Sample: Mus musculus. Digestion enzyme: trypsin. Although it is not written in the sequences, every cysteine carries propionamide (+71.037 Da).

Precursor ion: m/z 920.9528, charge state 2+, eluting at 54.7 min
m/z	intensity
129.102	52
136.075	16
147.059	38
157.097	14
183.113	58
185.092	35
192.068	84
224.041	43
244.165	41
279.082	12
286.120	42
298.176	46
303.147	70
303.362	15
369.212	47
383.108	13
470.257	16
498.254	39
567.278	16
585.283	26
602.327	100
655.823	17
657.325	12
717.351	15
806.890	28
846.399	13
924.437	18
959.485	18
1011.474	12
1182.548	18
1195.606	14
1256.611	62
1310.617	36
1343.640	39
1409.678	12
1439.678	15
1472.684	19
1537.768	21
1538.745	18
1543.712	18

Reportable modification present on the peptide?
None to report.

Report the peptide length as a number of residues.
17 residues long.

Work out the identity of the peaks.
- 129.102: y1-H2O
- 157.097: a2
- 185.092: b2
- 244.165: y2
- 298.176: b3
- 369.212: b4
- 470.257: a5
- 498.254: b5
- 567.278: b6-H2O
- 585.283: b6
- 602.327: y5
- 717.351: y6
- 846.399: y7
- 959.485: y8
- 1256.611: y11
- 1343.640: y12
- 1472.684: y13
- 1543.712: y14

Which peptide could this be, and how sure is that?
SPIAESPAELEDPFNPK (prob. 99%)

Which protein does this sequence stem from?
Probable ATP-dependent RNA helicase DDX28 (Ddx28, Q9CWT6), residues 307 to 323.

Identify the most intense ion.
m/z 602.327 is y5: the last 5 residues (PFNPK), charge 1+.

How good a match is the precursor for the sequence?
Against the calculated m/z of 920.9518, the error is +1.1 ppm.